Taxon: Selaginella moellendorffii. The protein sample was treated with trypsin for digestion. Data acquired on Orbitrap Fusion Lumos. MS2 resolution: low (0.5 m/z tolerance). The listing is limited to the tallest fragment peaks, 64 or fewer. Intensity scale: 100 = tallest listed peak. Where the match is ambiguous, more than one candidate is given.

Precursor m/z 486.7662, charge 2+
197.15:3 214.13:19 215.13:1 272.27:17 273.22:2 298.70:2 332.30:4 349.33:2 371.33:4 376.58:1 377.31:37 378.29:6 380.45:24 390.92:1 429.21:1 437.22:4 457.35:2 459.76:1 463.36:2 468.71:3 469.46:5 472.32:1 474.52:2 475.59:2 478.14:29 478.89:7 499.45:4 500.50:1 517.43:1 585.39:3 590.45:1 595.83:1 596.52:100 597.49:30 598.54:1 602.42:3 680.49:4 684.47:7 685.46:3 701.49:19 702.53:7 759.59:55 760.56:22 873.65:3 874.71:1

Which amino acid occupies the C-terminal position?
Arginine, i.e. R.

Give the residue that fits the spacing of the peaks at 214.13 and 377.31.
That is a gap of 163.18, so it matches tyrosine (Y) (residue mass 163.06).

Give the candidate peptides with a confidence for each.
VNYPQVPR (confident, 99%)

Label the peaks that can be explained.
197.15 b2-17 | 214.13 b2 | 272.27 y2 | 349.33 a3 | 371.33 y3 | 377.31 b3 | 378.29 b3 iso1 | 380.45 y6^2 | 478.14 p-18^2 | 499.45 y4 | 500.50 y4 iso1 | 585.39 b5-17 | 596.52 y5 | 597.49 y5 iso1 | 602.42 b5 | 684.47 b6-17 | 685.46 b6-17 iso1 | 701.49 b6 | 702.53 b6 iso1 | 759.59 y6 | 760.56 y6 iso1 | 873.65 y7 | 874.71 y7 iso1

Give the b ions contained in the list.
b2, b3, b5 and b6.

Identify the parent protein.
RRM domain-containing protein (SELMODRAFT_15428, D8QNN8), residues 91 to 98.

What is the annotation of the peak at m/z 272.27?
m/z 272.27 is identified as y2, representing the last 2 residues (PR), charge 1+.

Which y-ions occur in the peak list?
y2, y3, y4, y5, y6 and y7.